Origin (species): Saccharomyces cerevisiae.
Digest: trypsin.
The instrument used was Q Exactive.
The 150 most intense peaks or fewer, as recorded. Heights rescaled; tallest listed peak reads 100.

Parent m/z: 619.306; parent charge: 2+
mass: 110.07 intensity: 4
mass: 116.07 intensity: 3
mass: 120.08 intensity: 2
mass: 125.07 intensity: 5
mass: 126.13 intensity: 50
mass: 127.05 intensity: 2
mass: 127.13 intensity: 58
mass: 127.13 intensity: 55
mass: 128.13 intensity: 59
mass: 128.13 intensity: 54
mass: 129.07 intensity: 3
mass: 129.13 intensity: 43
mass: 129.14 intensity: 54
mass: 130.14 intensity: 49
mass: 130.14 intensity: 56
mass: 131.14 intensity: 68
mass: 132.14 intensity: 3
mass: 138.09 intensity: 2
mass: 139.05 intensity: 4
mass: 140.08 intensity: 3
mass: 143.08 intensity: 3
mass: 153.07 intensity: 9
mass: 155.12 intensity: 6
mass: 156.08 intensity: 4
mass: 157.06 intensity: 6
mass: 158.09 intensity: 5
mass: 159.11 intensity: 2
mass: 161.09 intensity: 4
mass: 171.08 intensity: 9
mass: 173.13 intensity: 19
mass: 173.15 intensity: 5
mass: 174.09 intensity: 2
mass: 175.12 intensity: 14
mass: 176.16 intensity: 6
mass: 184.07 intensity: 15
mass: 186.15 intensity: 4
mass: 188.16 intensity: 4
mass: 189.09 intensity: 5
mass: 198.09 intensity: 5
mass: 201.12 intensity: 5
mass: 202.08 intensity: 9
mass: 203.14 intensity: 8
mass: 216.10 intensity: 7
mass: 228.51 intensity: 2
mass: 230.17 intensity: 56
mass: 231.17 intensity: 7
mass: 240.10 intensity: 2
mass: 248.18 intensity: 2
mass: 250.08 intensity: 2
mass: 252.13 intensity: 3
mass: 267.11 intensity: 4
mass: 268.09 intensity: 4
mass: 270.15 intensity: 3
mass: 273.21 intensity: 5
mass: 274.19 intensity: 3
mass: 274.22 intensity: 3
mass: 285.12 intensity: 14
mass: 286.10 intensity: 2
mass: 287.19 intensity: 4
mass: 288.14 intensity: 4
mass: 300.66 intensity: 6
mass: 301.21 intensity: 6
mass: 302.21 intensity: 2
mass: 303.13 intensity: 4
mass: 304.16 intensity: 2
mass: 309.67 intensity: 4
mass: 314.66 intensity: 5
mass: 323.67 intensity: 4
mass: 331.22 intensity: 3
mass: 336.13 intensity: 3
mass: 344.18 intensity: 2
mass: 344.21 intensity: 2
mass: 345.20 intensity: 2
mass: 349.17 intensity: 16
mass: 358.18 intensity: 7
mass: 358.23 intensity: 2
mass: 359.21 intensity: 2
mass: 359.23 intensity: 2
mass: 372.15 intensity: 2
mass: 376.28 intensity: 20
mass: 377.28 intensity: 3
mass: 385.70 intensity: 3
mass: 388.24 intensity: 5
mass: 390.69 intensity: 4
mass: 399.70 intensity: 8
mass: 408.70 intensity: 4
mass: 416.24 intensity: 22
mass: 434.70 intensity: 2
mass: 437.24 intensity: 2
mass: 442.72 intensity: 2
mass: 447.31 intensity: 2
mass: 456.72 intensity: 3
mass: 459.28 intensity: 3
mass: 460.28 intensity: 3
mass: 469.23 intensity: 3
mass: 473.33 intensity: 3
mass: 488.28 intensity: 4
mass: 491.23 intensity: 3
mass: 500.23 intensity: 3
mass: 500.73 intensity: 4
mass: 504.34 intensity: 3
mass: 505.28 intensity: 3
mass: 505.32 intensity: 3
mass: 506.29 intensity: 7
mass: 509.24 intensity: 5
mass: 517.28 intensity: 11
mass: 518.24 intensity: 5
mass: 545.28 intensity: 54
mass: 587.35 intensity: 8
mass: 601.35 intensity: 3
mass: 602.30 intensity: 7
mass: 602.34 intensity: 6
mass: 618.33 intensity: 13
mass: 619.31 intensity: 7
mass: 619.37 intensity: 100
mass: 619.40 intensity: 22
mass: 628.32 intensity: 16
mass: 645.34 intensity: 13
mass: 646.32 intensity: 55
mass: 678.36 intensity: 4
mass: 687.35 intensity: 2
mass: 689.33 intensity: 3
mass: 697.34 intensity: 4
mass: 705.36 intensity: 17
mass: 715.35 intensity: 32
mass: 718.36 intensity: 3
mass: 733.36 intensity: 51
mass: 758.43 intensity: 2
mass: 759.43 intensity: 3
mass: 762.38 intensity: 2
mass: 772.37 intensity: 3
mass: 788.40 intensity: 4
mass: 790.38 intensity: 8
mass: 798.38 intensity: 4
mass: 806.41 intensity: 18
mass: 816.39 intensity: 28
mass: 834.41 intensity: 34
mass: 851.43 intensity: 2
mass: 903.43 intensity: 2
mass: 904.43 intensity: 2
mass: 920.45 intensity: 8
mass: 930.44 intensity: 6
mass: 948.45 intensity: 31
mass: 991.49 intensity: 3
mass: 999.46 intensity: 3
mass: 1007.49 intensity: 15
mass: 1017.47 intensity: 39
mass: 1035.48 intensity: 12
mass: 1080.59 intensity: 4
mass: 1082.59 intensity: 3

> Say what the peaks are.
203.14 -> y(2) +IA; 287.19 -> b(1) +[TMT6plex]-G; 416.24 -> b(2) +E; 545.28 -> b(3) +E; 646.32 -> b(4) +T; 733.36 -> b(5) +S; 834.41 -> b(6) +T; 948.45 -> b(7) +N; 1035.48 -> b(8) +S; 628.32 -> b(4)-H2O; 715.35 -> b(5)-H2O; 816.39 -> b(6)-H2O; 930.44 -> b(7)-H2O; 1017.47 -> b(8)-H2O; 388.24 -> a(2); 517.28 -> a(3); 618.33 -> a(4); 705.36 -> a(5); 806.41 -> a(6); 920.45 -> a(7); 1007.49 -> a(8); 619.31 -> precursor^2+; 161.09 -> int. TS-CO; 171.08 -> int. TS-H2O; 173.13 -> int. SI-CO; 174.09 -> int. NS-CO; 184.07 -> int. NS-H2O; 189.09 -> int. TS; 198.09 -> int. TN-H2O; 201.12 -> int. SI; 202.08 -> int. NS; 216.10 -> int. TN; 285.12 -> int. STN-H2O; 303.13 -> int. STN; 230.17 -> tag ion; 126.13 -> reporter; 127.13 -> reporter; 127.13 -> reporter; 128.13 -> reporter; 128.13 -> reporter; 129.13 -> reporter; 129.14 -> reporter; 130.14 -> reporter; 130.14 -> reporter; 131.14 -> reporter; 132.14 -> reporter isotope; 231.17 -> tag ion isotope

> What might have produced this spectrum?
* [TMT6plex]-GEETSTNSIA - 0.99

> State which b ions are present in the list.
b1, b2, b3, b4, b5, b6, b7 and b8.

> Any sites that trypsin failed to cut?
The peptide contains none.